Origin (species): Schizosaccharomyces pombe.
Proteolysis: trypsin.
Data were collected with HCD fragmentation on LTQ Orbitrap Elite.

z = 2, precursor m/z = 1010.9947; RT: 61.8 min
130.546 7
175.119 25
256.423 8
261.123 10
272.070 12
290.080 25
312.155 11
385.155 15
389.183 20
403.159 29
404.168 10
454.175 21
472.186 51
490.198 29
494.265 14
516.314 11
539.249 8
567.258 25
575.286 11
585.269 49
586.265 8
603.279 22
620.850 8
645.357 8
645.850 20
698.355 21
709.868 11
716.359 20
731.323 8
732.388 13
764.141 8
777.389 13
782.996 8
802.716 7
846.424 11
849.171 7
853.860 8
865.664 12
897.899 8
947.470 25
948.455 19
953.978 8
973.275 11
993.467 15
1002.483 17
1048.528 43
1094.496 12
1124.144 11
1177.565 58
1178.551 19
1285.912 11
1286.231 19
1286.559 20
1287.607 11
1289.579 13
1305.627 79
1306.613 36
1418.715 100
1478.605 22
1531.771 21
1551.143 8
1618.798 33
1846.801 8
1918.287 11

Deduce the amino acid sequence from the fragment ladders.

Given a precursor m/z of 1010.9947 and a charge of 2+, the neutral mass equals 2019.975 Da.

In the y series, reading runs from the C-terminus and begins at water plus a proton (19.018):
y1 175.119: +156.101 = R
y ion 516.314: +341.195 = an unresolved gap
y ion 645.357: +129.043 = E
y ion 732.388: +87.031 = S
y ion 846.424: +114.036 = N
y ion 947.470: +101.046 = T
y ion 1048.528: +101.058 = T
y ion 1177.565: +129.037 = possibly E
y ion 1305.627: +128.062 = Q
y ion 1418.715: +113.088 = L/I
Mass difference, last y ion to MH+: 602.27 = an unresolved gap

The b-ion series, read from the N-terminus, with a start of 1.007 (one proton):
b2 290.080: +289.073 = a gap that could be C(+57.02) + E
b3 403.159: +113.079 = L/I
b4 490.198: +87.039 = S
b5 603.279: +113.081 = L/I
b6 716.359: +113.080 = L/I
b ion 1289.579: +573.220 = an unresolved gap

From these steps alone: (289.073 Da)LSLLQ(129.037 Da)TTNSE(341.195 Da)R. L stands for leucine or isoleucine, which have the same mass.

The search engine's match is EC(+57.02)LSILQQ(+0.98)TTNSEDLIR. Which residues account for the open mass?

289.073: EC(+57.02), 289.073 by calculation
129.037: Q(+0.98), 129.043 by calculation
341.195: DLI, 341.195 by calculation
Whole peptide: calculated 2019.978 Da, measured 2019.975.

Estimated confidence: 0.99
Peak labels:
y1: 175.119
y4: 516.314
y5: 645.357
y6: 732.388
y7: 846.424
y8: 947.470
y9: 1048.528
y10: 1177.565
y11: 1305.627
y12: 1418.715
y12 2+: 709.868
y13: 1531.771
y14: 1618.798
b2: 290.080
b3: 403.159
b4: 490.198
b5: 603.279
b6: 716.359
b11: 1289.579
y11-H2O: 1287.607
b2-H2O: 272.070
b3-H2O: 385.155
b4-H2O: 472.186
b5-H2O: 585.269
b6-H2O: 698.355
a5: 575.286
prec-NH3 2+: 1002.483